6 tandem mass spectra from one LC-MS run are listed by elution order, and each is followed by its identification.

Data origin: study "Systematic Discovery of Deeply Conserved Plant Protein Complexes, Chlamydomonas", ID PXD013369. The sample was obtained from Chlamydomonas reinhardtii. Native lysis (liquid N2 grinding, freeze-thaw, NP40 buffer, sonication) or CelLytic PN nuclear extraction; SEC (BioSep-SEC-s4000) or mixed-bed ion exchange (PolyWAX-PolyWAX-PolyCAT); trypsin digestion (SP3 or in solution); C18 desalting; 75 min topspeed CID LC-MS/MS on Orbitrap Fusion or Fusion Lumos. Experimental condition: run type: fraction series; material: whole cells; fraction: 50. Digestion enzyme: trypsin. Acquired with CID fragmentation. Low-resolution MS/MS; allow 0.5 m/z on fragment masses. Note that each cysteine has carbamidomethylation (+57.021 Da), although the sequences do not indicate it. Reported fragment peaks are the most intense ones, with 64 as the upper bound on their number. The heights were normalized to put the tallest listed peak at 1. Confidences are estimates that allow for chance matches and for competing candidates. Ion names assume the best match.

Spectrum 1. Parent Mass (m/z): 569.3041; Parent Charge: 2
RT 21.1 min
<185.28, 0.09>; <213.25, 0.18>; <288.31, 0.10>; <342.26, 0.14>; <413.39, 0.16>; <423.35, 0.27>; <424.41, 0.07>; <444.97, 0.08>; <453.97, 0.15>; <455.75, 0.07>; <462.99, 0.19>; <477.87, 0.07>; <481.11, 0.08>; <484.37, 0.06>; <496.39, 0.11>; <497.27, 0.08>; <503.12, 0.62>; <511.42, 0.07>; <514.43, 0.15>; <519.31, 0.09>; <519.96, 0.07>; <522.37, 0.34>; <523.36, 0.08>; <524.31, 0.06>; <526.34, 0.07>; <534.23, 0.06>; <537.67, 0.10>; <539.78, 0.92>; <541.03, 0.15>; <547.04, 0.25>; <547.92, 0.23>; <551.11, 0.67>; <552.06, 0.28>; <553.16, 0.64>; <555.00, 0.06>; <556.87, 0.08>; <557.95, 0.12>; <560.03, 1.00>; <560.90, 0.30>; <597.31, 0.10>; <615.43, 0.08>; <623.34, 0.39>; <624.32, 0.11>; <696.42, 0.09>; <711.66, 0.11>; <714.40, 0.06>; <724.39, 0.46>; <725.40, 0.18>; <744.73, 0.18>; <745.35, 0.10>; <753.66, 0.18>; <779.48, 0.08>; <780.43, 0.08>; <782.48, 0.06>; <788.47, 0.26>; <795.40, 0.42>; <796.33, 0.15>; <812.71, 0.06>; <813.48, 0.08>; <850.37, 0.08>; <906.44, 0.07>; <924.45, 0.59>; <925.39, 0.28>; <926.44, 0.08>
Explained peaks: 423.35 [y3], 522.37 [y4], 623.34 [y5], 724.39 [y6], 795.40 [y7], 924.45 [y8], 462.99 [y8(2+)], 519.31 [y9(2+)], 213.25 [b2], 342.26 [b3], 413.39 [b4], 514.43 [b5], 615.43 [b6], 714.40 [b7], 906.44 [y8-H2O], 496.39 [b5-H2O], 597.31 [b6-H2O], 696.42 [b7-H2O], 185.28 [a2], 560.03 [precursor-H2O(2+)], 424.41 [y3 M+1], 523.36 [y4 M+1], 624.32 [y5 M+1], 725.40 [y6 M+1], 796.33 [y7 M+1], 925.39 [y8 M+1]
Putative IDs:
  VLEATTVM(ox)TR selected as M+1, confident, 99%
Elemental formula: C47H85N13O17S
Bond coverage: 7 of 9
Neutral mass: 1136.594 Da (M+1 peak)
Order not fixed by the main ion series: M8-R10

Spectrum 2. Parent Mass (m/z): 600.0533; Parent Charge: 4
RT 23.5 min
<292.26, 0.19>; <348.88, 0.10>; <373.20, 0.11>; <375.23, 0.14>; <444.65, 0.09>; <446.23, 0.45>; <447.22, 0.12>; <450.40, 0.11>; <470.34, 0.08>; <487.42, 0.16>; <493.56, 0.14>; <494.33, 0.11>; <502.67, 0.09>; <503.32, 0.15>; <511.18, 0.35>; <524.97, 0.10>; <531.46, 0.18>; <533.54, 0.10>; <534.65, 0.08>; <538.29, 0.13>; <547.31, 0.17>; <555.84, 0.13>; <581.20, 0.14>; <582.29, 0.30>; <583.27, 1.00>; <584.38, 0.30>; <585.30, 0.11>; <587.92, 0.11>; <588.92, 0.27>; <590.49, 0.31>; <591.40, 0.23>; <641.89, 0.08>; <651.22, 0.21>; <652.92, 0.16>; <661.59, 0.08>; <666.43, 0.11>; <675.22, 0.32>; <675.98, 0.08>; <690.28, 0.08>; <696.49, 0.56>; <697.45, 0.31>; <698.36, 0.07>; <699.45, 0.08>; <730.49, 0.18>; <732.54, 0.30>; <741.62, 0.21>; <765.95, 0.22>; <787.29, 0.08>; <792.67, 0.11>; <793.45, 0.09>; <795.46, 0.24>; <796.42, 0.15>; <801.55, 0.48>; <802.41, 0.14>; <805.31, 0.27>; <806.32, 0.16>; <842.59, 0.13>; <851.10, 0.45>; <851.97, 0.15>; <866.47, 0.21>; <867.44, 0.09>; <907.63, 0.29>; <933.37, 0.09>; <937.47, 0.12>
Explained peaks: 375.23 [y3], 446.23 [y4], 583.27 [y5], 292.26 [y5(2+)], 696.49 [y6], 348.88 [y6(2+)], 795.46 [y7], 866.47 [y8], 937.47 [y9], 661.59 [y12(2+)], 732.54 [y14(2+)], 373.20 [b3], 690.28 [b6], 805.31 [b7], 933.37 [b8], 538.29 [b10(2+)], 666.43 [b12(2+)], 730.49 [b13(2+)], 765.95 [b14(2+)], 511.18 [b14(3+)], 801.55 [b15(2+)], 851.10 [b16(2+)], 907.63 [b17(2+)], 787.29 [b7-H2O], 447.22 [y4 M+1], 584.38 [y5 M+1], 697.45 [y6 M+1], 806.32 [b7 M+1], 867.44 [y8 M+1]
Putative IDs:
  RTDTESDKAAQQQAAVLHAAER selected as M+1, confident, 99%
Elemental formula: C97H162N34O37
Bond coverage: 13 of 21
Neutral mass: 2396.184 Da (M+1 peak)
Order not fixed by the main ion series: R1-D3, T4-S6, A20-R22

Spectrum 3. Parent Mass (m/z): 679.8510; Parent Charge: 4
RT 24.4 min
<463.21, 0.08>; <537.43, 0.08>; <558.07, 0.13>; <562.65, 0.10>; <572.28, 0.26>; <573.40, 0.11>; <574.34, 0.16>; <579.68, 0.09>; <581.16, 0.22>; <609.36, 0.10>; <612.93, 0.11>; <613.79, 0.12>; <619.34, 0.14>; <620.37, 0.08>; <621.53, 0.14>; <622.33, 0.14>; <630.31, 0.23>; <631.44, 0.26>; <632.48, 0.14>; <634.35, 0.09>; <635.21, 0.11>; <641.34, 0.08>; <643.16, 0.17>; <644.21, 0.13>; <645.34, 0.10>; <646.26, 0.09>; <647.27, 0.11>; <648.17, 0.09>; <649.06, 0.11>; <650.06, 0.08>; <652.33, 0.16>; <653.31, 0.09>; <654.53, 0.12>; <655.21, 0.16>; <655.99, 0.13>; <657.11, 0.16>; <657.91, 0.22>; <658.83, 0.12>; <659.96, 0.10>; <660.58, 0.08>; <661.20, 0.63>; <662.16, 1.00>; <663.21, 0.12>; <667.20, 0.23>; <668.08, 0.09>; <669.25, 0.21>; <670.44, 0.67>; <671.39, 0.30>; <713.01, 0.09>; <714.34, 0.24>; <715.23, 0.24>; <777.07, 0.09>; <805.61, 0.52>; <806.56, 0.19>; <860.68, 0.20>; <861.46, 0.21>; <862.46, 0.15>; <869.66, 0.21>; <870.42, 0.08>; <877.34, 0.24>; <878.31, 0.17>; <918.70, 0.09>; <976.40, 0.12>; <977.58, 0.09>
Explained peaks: 572.28 [y5], 713.01 [y13(2+)], 777.07 [y14(2+)], 805.61 [y15(2+)], 869.66 [y16(2+)], 558.07 [b5], 714.34 [b7], 877.34 [b8], 976.40 [b9], 573.40 [y5 M+1], 878.31 [b8 M+1], 977.58 [b9 M+1]
Putative IDs:
  KANEDVGYVQGQDGKPVLKDPEQAK selected as M+3, confident, 98%
Elemental formula: C117H189N33O41
Bond coverage: 8 of 24
Neutral mass: 2715.375 Da (M+3 peak)
Order not fixed by the main ion series: K1-D5, V6-G7, D13-D20, P21-K25

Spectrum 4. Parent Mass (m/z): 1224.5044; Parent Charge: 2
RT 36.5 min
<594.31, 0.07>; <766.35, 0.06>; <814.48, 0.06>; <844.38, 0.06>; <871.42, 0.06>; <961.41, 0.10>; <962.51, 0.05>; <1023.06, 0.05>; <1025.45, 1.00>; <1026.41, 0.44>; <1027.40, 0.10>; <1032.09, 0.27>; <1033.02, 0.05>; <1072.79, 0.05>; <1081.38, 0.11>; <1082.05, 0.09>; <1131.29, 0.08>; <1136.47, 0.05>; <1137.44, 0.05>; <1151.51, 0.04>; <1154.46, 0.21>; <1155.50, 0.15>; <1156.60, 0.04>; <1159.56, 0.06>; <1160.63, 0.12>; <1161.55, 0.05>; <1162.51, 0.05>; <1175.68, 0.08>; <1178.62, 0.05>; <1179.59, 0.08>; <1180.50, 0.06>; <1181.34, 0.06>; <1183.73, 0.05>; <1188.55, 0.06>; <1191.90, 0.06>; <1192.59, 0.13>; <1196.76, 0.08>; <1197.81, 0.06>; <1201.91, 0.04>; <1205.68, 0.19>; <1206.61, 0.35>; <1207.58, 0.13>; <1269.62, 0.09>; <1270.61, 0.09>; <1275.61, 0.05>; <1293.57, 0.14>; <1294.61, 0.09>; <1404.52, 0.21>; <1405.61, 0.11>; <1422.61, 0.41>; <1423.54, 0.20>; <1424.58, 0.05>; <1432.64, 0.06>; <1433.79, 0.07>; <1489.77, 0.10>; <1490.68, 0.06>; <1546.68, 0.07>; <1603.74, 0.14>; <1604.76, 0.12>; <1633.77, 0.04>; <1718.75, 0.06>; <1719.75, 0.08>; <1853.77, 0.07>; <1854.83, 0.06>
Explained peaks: 594.31 [y5], 814.48 [y7], 871.42 [y8], 1025.45 [y10], 1154.46 [y11], 1269.62 [y12], 1432.64 [y13], 1489.77 [y14], 1546.68 [y15], 1603.74 [y16], 1718.75 [y17], 1032.09 [y21(2+)], 1081.38 [y22(2+)], 1131.29 [y23(2+)], 844.38 [b9], 1178.62 [b13], 1293.57 [b14], 1422.61 [b15], 1633.77 [b18], 1853.77 [b20], 1136.47 [y11-H2O], 1160.63 [b13-H2O], 1275.61 [b14-H2O], 1404.52 [b15-H2O], 1026.41 [y10 M+1], 1155.50 [y11 M+1], 1161.55 [b13-H2O M+1], 1270.61 [y12 M+1], 1294.61 [b14 M+1], 1405.61 [b15-H2O M+1], 1423.54 [b15 M+1], 1433.79 [y13 M+1], 1490.68 [y14 M+1], 1604.76 [y16 M+1], 1854.83 [b20 M+1]
Putative IDs:
  VSVVGGDDDGGGYDEPGGGYGSM(ox)QR selected as M+1, confident, 99%
Elemental formula: C99H147N29O42S
Bond coverage: 14 of 24
Neutral mass: 2446.994 Da (M+1 peak)
Order not fixed by the main ion series: V1-S2, G5-D8, P16-G17, G19-Y20, G21-R25

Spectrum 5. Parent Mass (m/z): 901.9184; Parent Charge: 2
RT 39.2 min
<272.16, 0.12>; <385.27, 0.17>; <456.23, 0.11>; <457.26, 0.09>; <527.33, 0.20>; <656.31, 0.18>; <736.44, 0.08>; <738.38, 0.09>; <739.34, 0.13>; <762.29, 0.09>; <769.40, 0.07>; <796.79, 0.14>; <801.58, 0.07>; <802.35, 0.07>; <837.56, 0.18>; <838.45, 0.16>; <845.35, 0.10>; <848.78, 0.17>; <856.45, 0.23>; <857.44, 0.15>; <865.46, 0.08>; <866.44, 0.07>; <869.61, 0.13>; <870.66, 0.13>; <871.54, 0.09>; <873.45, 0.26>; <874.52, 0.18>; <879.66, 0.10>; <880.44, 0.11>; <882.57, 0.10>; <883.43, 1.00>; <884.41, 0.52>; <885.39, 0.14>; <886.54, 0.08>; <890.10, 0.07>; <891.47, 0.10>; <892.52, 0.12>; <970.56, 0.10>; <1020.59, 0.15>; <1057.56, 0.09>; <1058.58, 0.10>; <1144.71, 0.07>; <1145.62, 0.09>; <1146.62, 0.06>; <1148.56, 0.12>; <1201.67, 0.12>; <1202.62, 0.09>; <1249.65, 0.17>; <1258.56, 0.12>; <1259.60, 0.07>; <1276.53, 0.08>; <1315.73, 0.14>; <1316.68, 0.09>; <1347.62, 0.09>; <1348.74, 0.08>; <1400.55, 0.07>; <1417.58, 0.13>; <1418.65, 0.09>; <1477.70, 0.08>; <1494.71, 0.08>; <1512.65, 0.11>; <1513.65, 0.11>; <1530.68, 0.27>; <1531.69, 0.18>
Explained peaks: 272.16 [y2], 385.27 [y3], 456.23 [y4], 527.33 [y5], 656.31 [y6], 769.40 [y7], 856.45 [y8], 970.56 [y9], 1057.56 [y10], 1144.71 [y11], 1201.67 [y12], 1258.56 [y13], 1315.73 [y14], 837.56 [y18(2+)], 1417.58 [b17], 1530.68 [b18], 1400.55 [b17-NH3], 1512.65 [b18-H2O], 892.52 [precursor-H2O(2+)], 857.44 [y8 M+1], 1202.62 [y12 M+1], 1259.60 [y13 M+1], 1316.68 [y14 M+1], 1418.65 [b17 M+1], 1531.69 [b18 M+1]
Putative IDs:
  GAAGDDGGGSSNSLEAALPR selected as M+1, confident, 98%
Elemental formula: C71H116N24O31
Bond coverage: 14 of 19
Neutral mass: 1801.822 Da (M+1 peak)
Order not fixed by the main ion series: G1-A2, A3-D6, P19-R20

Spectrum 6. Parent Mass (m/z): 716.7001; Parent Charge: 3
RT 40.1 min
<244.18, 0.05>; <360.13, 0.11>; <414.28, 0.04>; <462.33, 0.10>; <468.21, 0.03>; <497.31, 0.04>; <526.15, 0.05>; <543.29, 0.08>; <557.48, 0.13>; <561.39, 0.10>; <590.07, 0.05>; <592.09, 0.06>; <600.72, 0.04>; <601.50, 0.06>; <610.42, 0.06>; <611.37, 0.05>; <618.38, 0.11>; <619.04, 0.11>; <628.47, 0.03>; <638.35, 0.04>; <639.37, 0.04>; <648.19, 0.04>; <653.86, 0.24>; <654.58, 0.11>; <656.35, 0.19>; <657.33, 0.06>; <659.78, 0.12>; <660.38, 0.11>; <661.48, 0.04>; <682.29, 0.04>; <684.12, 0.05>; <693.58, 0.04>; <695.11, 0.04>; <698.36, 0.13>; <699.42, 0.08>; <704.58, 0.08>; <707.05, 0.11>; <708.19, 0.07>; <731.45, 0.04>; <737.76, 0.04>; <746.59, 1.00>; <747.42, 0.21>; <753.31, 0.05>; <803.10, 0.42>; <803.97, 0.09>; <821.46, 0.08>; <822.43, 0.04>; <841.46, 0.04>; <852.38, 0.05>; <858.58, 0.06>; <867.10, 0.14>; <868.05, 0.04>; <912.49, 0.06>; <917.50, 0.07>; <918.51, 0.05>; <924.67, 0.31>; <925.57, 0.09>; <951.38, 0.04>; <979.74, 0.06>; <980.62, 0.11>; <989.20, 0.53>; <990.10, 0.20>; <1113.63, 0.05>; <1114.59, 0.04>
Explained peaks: 821.46 [y7], 561.39 [y11(2+)], 590.07 [y12(2+)], 618.38 [y13(2+)], 653.86 [y14(2+)], 746.59 [y16(2+)], 803.10 [y17(2+)], 867.10 [y18(2+)], 924.67 [y19(2+)], 989.20 [y20(2+)], 659.78 [y20(3+)], 543.29 [b5], 656.35 [b6], 841.46 [b8], 912.49 [b9], 638.35 [b6-H2O], 639.37 [b6-NH3], 951.38 [b10-H2O], 657.33 [b6 M+1], 822.43 [y7 M+1]
Putative IDs:
  AVEDQLGQAGGAASAPDHLALR selected as M+1, confident, 99%
Elemental formula: C90H147N29O32
Bond coverage: 10 of 21
Neutral mass: 2147.078 Da (M+1 peak)
Order not fixed by the main ion series: A1-V2, G7-Q8, A12-A15, P16-R22